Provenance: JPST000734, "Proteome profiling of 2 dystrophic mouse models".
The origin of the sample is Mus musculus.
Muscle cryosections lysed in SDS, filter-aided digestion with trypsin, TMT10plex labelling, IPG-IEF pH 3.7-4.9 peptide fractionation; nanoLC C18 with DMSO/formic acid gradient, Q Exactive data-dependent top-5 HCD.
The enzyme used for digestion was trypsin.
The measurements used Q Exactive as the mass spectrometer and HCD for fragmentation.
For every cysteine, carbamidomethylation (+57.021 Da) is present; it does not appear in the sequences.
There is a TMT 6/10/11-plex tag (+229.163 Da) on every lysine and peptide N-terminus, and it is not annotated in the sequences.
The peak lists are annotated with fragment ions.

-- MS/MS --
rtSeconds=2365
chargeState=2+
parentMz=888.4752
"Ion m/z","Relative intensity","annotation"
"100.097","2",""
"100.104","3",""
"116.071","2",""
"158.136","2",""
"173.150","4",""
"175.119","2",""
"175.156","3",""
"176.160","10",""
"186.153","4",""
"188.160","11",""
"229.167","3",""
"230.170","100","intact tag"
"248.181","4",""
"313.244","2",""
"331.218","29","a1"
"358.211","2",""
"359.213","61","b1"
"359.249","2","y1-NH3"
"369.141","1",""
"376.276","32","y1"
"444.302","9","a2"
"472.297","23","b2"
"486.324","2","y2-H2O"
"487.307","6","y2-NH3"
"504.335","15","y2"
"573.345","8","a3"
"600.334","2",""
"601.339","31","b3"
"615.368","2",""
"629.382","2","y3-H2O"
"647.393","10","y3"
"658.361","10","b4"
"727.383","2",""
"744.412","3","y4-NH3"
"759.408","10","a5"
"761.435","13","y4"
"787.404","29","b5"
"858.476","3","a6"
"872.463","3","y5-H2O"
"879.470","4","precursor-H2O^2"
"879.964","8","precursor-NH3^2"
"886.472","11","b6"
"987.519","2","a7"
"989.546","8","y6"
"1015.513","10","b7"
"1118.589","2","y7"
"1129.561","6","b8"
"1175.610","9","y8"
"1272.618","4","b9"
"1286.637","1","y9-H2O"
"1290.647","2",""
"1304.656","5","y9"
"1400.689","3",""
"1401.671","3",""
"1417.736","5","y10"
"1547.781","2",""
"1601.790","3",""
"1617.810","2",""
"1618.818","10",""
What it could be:
1. ELEGEVENE(+14.02)QK, probable, 90%
PTMs: methylation on E9
Elemental formula: C70[13C]8H128N16[15N]2O28
Calculated mass: 1774.9355 Da
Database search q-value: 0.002
Neutral mass: 1774.936 Da
Order taken from the database: none